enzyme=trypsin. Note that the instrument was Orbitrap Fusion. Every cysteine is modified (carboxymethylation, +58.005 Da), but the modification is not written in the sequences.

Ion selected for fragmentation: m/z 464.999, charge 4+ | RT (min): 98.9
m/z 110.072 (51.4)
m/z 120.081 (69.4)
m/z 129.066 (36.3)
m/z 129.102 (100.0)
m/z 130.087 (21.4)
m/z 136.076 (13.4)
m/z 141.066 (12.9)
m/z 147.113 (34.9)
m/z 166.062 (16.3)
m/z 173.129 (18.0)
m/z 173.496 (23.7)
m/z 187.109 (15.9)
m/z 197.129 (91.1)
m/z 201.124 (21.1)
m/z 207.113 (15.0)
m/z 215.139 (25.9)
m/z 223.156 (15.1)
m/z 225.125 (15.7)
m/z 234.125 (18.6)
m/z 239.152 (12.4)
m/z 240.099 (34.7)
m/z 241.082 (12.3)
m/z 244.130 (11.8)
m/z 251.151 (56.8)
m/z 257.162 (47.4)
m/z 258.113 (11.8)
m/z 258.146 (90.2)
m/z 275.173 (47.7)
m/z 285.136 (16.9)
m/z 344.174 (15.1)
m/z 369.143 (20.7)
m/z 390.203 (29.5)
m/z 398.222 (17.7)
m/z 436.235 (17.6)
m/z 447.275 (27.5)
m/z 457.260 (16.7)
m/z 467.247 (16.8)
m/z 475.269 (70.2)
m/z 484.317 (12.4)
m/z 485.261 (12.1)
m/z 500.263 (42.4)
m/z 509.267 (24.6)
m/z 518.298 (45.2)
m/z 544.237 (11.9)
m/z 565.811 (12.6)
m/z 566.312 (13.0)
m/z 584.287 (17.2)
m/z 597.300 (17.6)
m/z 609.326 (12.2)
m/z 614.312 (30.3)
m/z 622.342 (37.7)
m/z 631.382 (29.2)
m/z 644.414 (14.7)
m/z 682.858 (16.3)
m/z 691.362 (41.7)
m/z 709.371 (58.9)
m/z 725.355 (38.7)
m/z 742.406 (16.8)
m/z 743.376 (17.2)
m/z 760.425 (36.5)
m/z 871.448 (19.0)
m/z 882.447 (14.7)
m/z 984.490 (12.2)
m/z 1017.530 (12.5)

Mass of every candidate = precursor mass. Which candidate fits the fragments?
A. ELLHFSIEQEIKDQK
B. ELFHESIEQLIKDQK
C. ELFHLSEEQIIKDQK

Option A, ELLHFSIEQEIKDQK. Matched ions (b and y): 12 for A, 5 for B and 7 for C.

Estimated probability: 99%
Peak labels: imm H = 110.072; imm F = 120.081; y1-H2O = 129.102; y1-NH3 = 130.087; y1 = 147.113; int(SI-CO) = 173.129; int(SI) = 201.124; a2 = 215.139; int(LH-CO) = 223.156; b2-H2O = 225.125; int(KD) = 244.130; int(LH) = 251.151; y2-H2O = 257.162; y2-NH3 = 258.146; y2 = 275.173; int(HF) = 285.136; y3 = 390.203; int(LHF) = 398.222; y7-NH3^2 = 436.235; b4-H2O = 475.269; b8^2 = 485.261; y8-H2O^2 = 500.263; y8^2 = 509.267; y4 = 518.298; y9^2 = 565.811; y9^2 iso1 = 566.312; y10^2 = 609.326; b5-H2O = 622.342; y5 = 631.382; y11^2 = 682.858; b6-H2O = 709.371; y6-H2O = 742.406; y6 = 760.425; y7-NH3 = 871.448; y8 = 1017.530